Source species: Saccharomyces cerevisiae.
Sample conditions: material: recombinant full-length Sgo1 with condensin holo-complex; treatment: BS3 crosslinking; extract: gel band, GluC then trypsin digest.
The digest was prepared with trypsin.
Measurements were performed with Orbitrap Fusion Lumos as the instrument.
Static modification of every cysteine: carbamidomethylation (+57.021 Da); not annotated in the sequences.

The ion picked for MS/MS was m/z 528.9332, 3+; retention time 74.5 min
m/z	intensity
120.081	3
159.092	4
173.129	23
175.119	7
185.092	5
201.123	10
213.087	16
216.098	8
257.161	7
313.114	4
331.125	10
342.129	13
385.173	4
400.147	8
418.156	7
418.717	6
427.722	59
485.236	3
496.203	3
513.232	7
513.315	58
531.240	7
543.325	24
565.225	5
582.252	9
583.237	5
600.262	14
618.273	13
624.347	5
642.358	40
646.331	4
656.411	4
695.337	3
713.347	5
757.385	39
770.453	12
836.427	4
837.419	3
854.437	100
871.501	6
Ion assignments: 175.119 -> y1 +R, 513.315 -> y4 +PQL, 257.161 -> y4^2, 642.358 -> y5 +E, 757.385 -> y6 +D, 854.437 -> y7 +P, 427.722 -> y7^2, 201.123 -> b2 +SL, 531.240 -> b5 +SQD, 618.273 -> b6 +S, 624.347 -> y5-18, 836.427 -> y7-18, 418.717 -> y7-18^2, 513.232 -> b5-18, 600.262 -> b6-18, 713.347 -> b7-18, 173.129 -> a2, 185.092 -> PD-28 internal, 213.087 -> PD internal, 216.098 -> SQ internal, 313.114 -> SQD-18 internal, 331.125 -> SQD internal, 342.129 -> PDE internal, 418.156 -> SQDS internal
Putative peptide: SLSQDSIPDEPQLR
Certainty: confident, 99%
Modified residues: none | Formula: C66H109N19O26 | Share of listed intensity explained: 82% | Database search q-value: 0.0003 | Precursor neutral mass: 1583.778 Da | Order not shown by the fragments: S1-L2, S3-D5, P11-L13